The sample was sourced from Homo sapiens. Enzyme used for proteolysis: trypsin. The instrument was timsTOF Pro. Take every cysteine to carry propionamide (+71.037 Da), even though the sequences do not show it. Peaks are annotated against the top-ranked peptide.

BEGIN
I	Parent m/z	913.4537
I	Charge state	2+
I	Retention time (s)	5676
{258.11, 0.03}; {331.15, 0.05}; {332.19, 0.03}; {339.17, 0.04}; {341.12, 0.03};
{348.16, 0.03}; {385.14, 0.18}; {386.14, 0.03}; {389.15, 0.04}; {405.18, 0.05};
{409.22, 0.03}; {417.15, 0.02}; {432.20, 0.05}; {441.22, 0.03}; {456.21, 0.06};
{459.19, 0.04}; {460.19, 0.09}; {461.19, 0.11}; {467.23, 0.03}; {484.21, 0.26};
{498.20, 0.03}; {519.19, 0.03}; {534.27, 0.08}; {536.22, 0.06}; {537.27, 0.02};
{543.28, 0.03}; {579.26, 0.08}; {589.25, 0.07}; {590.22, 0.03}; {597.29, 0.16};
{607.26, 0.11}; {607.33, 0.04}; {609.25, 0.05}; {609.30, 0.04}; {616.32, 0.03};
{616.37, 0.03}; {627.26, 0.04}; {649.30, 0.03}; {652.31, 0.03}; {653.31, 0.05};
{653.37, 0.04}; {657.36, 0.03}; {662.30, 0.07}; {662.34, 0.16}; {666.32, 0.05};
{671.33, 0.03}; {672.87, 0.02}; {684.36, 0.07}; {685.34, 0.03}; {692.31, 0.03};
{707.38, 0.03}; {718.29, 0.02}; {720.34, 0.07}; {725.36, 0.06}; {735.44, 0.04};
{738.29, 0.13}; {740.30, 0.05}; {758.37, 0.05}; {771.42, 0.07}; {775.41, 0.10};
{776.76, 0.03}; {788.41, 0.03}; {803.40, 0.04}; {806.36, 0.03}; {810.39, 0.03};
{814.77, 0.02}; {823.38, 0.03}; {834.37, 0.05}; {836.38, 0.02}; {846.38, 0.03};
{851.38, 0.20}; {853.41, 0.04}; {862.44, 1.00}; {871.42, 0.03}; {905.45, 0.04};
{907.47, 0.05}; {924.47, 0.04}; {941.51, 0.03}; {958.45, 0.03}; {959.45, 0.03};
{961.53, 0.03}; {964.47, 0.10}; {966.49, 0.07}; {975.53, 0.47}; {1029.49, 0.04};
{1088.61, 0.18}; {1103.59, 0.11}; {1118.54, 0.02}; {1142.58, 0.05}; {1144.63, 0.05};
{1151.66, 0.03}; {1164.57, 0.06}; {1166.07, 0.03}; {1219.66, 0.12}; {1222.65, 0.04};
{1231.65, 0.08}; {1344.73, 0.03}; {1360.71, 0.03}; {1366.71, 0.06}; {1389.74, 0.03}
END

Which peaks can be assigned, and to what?
409.22 is y3+ +SFR; 609.30 is y5+ +AE; 666.32 is y6+ +G; 862.44 is y8+ +PV; 975.53 is y9+ +L; 1088.61 is y10+ +I; 1219.66 is y11+ +M; 1366.71 is y12+ +F; 331.15 is b3+ +AMQ; 460.19 is b4+ +E; 607.26 is b5+ +F; 738.29 is b6+ +M; 851.38 is b7+ +I; 964.47 is b8+ +L; 649.30 is y6-NH3+; 803.40 is y14-H2O++; 589.25 is b5-H2O+; 590.22 is b5-NH3+; 1142.58 is b10-H2O+; 579.26 is a5+; 823.38 is a7+; 258.11 is internal-QE; 389.15 is internal-MQE; 405.18 is internal-QEF; 536.22 is internal-MQEF

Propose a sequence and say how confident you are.
AMQEFMILPVGAESFR
Reliability: 0.99
Other possibilities: n/a

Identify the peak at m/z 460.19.
Peak at m/z 460.19, assigned b4+: the first 4 residues (AMQE), charge 1+.